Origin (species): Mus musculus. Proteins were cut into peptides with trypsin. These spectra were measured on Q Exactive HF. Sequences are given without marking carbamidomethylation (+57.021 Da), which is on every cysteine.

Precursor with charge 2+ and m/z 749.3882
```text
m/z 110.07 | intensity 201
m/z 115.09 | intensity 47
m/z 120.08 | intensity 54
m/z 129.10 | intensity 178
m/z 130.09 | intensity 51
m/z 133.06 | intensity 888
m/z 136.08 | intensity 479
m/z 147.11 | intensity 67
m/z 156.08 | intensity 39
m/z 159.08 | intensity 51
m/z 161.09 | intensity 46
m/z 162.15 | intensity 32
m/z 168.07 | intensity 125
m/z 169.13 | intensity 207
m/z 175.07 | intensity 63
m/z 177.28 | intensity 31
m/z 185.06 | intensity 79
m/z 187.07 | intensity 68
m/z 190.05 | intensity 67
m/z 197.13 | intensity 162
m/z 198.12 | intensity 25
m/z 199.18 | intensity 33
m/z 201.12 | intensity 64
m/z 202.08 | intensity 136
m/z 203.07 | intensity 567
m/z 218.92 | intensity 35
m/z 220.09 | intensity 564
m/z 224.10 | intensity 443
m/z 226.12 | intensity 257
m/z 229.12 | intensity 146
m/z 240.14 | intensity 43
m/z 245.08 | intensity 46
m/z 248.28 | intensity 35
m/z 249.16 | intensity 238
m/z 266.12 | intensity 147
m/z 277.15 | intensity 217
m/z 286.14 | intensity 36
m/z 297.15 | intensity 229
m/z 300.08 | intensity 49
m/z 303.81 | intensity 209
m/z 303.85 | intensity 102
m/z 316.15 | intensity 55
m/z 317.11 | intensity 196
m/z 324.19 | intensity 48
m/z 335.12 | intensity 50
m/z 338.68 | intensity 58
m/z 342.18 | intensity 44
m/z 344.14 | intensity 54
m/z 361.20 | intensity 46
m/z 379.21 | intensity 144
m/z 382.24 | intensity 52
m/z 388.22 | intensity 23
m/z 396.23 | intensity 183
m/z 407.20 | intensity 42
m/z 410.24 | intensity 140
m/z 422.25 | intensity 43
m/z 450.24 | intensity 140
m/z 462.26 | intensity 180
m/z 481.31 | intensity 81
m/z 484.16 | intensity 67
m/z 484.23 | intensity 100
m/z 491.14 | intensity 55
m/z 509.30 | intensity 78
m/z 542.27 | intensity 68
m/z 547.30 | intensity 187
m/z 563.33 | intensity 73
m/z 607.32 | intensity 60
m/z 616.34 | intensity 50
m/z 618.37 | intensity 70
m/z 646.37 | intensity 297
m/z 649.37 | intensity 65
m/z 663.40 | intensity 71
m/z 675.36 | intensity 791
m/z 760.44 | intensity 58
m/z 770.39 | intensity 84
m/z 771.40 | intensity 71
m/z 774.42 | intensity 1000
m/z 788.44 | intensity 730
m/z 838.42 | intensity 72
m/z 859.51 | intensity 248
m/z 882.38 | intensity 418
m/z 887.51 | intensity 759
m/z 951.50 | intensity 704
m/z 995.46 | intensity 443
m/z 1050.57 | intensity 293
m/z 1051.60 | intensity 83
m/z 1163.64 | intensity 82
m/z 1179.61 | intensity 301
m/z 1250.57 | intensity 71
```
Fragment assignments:
  133.06 y1 +N
  220.09 y2 +S
  335.12 y3 +D
  197.13 b2 +VP
  396.23 b4 +QA
  509.30 b5 +I
  646.37 b6 +H
  774.42 b7 +Q
  887.51 b8 +L
  1050.57 b9 +Y
  1163.64 b10 +L
  202.08 y2-H2O
  203.07 y2-NH3
  317.11 y3-H2O
  169.13 a2
  481.31 a5
  618.37 a6
  859.51 a8
  198.12 internal PQ-CO
  201.12 internal LD-CO
  226.12 internal PQ
  229.12 internal LD
  249.16 internal LY-CO
  266.12 internal HQ
  277.15 internal LY
  297.15 internal PQA
  316.15 internal LDS
  379.21 internal IHQ
  410.24 internal PQAI
  450.24 internal QAIH
  542.27 internal HQLY
  547.30 internal PQAIH
  675.36 internal PQAIHQ
  110.07 H immonium
  136.08 Y immonium
Peptide candidates:
1. VPQAIHQLYLDSN: 99%
Error: -0.3 ppm | Explained intensity: 60% | Cleavages seen: 10 of 12 | Measured neutral mass: 1496.762 Da | Termini: one end was not made by the enzyme